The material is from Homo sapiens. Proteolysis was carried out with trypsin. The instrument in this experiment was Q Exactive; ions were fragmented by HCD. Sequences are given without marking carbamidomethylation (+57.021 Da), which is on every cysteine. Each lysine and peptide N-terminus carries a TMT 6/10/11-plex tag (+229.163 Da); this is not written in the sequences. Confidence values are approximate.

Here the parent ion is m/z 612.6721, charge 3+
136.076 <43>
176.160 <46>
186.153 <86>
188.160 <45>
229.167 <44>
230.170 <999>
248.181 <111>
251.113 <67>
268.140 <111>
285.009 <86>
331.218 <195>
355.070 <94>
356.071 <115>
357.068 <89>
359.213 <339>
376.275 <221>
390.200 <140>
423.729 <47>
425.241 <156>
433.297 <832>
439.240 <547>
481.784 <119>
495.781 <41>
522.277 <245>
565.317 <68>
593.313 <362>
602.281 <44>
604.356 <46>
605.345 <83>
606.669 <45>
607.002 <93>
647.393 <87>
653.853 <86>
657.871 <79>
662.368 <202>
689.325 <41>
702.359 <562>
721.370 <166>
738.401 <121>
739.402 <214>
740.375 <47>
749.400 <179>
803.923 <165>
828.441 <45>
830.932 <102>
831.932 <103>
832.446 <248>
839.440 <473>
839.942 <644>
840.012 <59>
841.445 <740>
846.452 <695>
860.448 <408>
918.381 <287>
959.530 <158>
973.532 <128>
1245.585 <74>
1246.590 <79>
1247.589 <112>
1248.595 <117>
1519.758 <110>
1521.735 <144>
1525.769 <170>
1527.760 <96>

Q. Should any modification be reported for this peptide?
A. The answer is no.

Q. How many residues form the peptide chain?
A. The peptide has 13 residues.

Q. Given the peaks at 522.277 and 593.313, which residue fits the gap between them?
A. The gap is 71.036, which matches alanine (A), residue mass 71.037.

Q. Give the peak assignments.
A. y1 = 376.275, y2 = 433.297, y4 = 605.345, y5 = 662.368, y6 = 749.400, y7 = 846.452, y7 2+ = 423.729, y8 = 959.530, y11 2+ = 657.871, y12 2+ = 739.402, b1 = 359.213, b2 = 522.277, b3 = 593.313, b4 = 721.370, b5 2+ = 439.240, b6 2+ = 495.781, b11 2+ = 702.359, y7-H2O = 828.441, b5-NH3 = 860.448, b6-NH3 = 973.532, a1 = 331.218, a3 = 565.317, prec-H2O 3+ = 606.669, prec-NH3 3+ = 607.002, immonium Y = 136.076, intact tag = 230.170

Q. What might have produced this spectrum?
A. EYAQRIPSGGDGK (99%)

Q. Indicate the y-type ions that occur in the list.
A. y1, y2, y4, y5, y6, y7, y8, y11 and y12.